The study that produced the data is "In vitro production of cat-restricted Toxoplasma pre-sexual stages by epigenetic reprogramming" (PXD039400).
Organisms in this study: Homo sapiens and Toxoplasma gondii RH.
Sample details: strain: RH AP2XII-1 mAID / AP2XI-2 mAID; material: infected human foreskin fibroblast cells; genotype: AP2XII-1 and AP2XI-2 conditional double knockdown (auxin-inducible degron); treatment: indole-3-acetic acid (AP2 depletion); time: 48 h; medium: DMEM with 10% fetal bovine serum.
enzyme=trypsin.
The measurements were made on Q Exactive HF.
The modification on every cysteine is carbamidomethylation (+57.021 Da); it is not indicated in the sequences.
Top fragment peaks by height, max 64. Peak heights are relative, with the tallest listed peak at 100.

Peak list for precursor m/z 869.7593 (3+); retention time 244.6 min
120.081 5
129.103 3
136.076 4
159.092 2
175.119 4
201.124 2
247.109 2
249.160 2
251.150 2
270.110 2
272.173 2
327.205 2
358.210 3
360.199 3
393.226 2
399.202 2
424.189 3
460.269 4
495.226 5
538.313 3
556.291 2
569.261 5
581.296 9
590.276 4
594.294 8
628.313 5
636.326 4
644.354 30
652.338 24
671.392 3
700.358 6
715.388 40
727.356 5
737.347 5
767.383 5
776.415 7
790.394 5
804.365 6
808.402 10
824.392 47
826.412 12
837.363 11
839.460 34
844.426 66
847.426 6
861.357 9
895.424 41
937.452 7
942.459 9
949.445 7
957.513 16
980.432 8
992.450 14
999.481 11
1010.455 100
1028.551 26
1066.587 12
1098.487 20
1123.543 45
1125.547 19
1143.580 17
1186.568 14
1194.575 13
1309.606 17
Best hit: TKQPAMVADGWLDAIDAGDASTAFR, confident, 99%
Chemical formula: C113H175N31O38S | Share of listed intensity explained: 46% | Bonds covered: 14 of 24 | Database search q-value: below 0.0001 | Measured neutral mass: 2606.256 Da | Residues the ladder does not order: T1-Q3, P4-D9, W11-L12, S21-T22, A23-F24
Peak identities: 120.08 = Imm-F | 159.09 = Imm-W | 175.12 = y1 | 358.21 = b3 | 393.23 = y3 | 581.30 = y5 | 652.34 = y6 | 767.38 = y7 | 790.39 = b15-H2O++ | 824.39 = y8 | 895.42 = y9 | 942.46 = b9 | 992.45 = y10-H2O | 999.48 = b10 | 1010.46 = y10 | 1123.54 = y11 | 1125.55 = y22++ | 1194.58 = y12 | 1309.61 = y13